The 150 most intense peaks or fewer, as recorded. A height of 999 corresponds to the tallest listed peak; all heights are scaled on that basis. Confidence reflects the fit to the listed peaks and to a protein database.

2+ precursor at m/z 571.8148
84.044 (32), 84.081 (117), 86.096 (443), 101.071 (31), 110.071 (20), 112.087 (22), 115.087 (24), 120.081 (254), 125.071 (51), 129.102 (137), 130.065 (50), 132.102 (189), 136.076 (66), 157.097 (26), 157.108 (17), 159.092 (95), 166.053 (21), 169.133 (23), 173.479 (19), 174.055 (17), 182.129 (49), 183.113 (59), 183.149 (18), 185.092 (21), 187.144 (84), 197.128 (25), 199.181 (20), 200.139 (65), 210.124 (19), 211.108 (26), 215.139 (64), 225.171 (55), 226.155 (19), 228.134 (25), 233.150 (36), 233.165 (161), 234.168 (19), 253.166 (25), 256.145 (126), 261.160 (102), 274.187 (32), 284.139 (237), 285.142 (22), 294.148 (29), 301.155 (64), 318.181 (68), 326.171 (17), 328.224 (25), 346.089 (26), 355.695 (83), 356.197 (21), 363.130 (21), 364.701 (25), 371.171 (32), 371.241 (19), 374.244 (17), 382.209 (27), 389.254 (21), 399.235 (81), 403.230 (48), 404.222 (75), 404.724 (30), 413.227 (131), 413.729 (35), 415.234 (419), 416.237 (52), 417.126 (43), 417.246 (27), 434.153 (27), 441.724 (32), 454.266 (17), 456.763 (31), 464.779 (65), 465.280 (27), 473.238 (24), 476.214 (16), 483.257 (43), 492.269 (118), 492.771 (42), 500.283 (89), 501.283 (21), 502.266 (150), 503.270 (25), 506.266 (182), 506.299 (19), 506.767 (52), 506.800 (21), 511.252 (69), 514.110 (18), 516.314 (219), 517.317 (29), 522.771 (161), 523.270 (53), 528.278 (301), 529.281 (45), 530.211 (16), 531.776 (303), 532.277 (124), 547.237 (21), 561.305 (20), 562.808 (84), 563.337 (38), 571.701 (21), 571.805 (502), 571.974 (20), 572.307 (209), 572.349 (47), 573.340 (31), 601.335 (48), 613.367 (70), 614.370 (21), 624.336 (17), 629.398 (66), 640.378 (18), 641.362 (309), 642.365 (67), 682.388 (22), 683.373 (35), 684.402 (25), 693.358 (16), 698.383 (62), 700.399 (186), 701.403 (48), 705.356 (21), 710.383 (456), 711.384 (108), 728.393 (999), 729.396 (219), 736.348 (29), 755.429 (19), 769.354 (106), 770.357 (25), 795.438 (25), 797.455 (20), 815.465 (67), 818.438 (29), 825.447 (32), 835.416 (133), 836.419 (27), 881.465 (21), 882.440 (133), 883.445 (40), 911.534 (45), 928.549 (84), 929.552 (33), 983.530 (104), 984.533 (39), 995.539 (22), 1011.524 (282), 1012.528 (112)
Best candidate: RLEEISPWL
P(correct): 0.99
PTMs: none
Calculated monoisotopic mass: 1141.6132 Da
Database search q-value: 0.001
Source protein: Serine/threonine-protein kinase SMG1 (SMG1, Q96Q15)
Position in protein: 2091-2099
Taxon: Homo sapiens
Order taken from the database: R1-E3
What each peak is:
84.044  imm E-H2O
86.096  imm L/I
112.087  imm R-NH3
132.102  y1
157.097  internal SP-CO
159.092  imm W
185.092  internal SP
253.166  b2-NH3
256.145  internal PW-CO
284.139  internal PW
285.142  internal PW isotope
318.181  y2
355.695  b6-H2O++
356.197  b6-H2O++ isotope
364.701  b6++
371.171  internal SPW
371.241  a3
382.209  b3-NH3
399.235  b3
404.222  b7-H2O++
404.724  b7-H2O++ isotope
413.227  b7++
413.729  b7++ isotope
415.234  y3
416.237  y3 isotope
500.283  a4
501.283  a4 isotope
502.266  y4
503.270  y4 isotope
506.266  b8++
506.767  b8++ isotope
511.252  b4-NH3
528.278  b4
529.281  b4 isotope
562.808  prec-H2O++
613.367  a5
614.370  a5 isotope
624.336  b5-NH3
641.362  b5
642.365  b5 isotope
700.399  a6
701.403  a6 isotope
710.383  b6-H2O
711.384  b6-H2O isotope
728.393  b6
729.396  b6 isotope
797.455  a7
825.447  b7
983.530  a8
984.533  a8 isotope
1011.524  b8
1012.528  b8 isotope

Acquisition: This one is from Homo sapiens. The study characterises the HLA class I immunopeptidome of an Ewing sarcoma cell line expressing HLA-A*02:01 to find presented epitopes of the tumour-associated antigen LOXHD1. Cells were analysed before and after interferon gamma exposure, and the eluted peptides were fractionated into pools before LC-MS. Sample details: run type: fraction series; strain: SK-N-MC expressing HLA-A*02:01; material: cells; health: Ewing sarcoma; treatment: interferon gamma; dose: 100 IU/mL; time: 24 h; extract: HLA class I peptides (bb7.2 immunoprecipitation); fraction: 1. Enzyme: none (no digestion step). Run on Orbitrap Fusion, fragmented with HCD.